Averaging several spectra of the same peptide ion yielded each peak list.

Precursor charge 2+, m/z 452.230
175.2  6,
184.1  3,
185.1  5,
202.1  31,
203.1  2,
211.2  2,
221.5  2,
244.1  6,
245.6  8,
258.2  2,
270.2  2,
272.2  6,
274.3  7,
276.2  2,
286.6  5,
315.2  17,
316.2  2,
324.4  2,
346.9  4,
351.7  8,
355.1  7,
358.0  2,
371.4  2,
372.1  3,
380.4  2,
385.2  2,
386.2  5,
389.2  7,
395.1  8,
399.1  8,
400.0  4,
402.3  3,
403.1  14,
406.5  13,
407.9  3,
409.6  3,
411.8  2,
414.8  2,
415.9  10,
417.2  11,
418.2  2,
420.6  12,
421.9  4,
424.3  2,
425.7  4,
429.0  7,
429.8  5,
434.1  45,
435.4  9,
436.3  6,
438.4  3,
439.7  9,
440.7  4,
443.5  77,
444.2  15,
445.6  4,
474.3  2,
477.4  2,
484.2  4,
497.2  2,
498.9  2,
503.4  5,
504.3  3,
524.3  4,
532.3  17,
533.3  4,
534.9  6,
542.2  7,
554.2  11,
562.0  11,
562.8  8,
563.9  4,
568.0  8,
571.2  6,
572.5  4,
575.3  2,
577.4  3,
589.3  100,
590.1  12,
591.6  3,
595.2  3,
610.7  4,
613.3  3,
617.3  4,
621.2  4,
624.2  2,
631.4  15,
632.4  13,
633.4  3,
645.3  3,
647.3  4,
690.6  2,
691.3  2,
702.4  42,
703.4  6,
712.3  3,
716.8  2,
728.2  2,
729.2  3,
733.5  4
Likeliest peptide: SNIGEEVR
Chance of being right: 99%
Residues whose order the peaks leave open: S1-N2
Peak assignments: 175.2 (y(1)+), 274.3 (y(2)+), 403.1 (y(3)+), 532.3 (y(4)+), 589.3 (y(5)+), 702.4 (y(6)+), 202.1 (b(2)+), 315.2 (b(3)+), 385.2 (y(3)-H2O+), 386.2 (y(3)-NH3+), 184.1 (b(2)-H2O+), 185.1 (b(2)-NH3+), 484.2 (b(5)-NH3+), 613.3 (b(6)-NH3+), 712.3 (b(7)-NH3+), 443.5 (prec-H2O++), 444.2 (prec-NH3++), 533.3 (y(4)+ isotope), 703.4 (y(6)+ isotope)

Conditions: The material is from Schizosaccharomyces pombe. Fragmentation used: CID. Low-resolution MS/MS; allow 0.5 m/z on fragment masses.